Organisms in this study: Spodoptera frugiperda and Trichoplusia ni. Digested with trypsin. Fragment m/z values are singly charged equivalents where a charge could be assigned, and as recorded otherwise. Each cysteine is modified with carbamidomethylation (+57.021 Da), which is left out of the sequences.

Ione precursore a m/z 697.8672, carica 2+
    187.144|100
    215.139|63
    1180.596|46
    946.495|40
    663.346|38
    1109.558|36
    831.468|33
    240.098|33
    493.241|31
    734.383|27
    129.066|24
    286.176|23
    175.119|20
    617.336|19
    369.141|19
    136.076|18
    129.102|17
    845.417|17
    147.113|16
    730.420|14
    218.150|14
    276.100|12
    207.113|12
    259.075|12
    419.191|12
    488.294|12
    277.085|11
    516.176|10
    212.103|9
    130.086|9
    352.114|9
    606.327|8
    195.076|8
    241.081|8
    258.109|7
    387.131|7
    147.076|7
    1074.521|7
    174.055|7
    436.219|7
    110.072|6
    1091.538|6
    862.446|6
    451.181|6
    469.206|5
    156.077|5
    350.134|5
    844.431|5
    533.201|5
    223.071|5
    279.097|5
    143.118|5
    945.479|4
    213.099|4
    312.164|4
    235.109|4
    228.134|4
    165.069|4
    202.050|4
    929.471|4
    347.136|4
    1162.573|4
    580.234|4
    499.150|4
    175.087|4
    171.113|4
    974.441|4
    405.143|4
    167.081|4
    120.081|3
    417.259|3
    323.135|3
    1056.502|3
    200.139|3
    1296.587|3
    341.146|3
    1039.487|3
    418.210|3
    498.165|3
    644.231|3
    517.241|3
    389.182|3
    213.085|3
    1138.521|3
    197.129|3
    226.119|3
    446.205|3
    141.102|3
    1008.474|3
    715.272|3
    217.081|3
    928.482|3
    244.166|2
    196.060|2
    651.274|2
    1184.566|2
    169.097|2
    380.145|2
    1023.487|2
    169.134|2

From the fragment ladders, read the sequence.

The precursor appears at m/z 697.8672 with charge 2+; its neutral mass is 1393.720 Da.

y series, read from the C-terminus, beginning at water plus a proton (19.018):
y1 175.119: +156.101 = R
y3 417.259: +242.140 = a mass that would fit E + L/I, or K + N
y4 488.294: +71.035 = A
y5 617.336: +129.042 = E
y6 730.420: +113.084 = L/I
y7 831.468: +101.048 = T
y8 946.495: +115.027 = D
y9 1109.558: +163.063 = Y
y10 1180.596: +71.038 = A
Interval from the last y ion to the full peptide (MH+): 214.13 = a mass that would fit L/I + T

b ions: N-terminus first, starting mass one proton (1.007):
b2 215.139: +214.132 = a mass that would fit L/I + T
b3 286.176: +71.037 = A

Sequence with mass gaps: {214.132}AYDTLEA{242.140}R. Each L may be isoleucine.

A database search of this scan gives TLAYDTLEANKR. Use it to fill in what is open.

Gap 214.132 -> TL (214.132)
Gap 242.140 -> NK (242.138)
The peptide's calculated mass is 1393.720 Da.

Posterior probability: 99%
Fragment ions:
Imm-Y 136.08
y1 175.12
a2 187.14
b2-H2O 197.13
internal AY-CO 207.11
b2 215.14
internal DT 217.08
internal AY 235.11
internal YD 279.10
b3 286.18
internal AYD 350.13
internal YDT 380.15
y3 417.26
internal AYDT 451.18
y4 488.29
y5 617.34
y6 730.42
y7 831.47
y8-H2O 928.48
y8-NH3 929.47
y8 946.50
y9-H2O 1091.54
y9 1109.56
y10 1180.60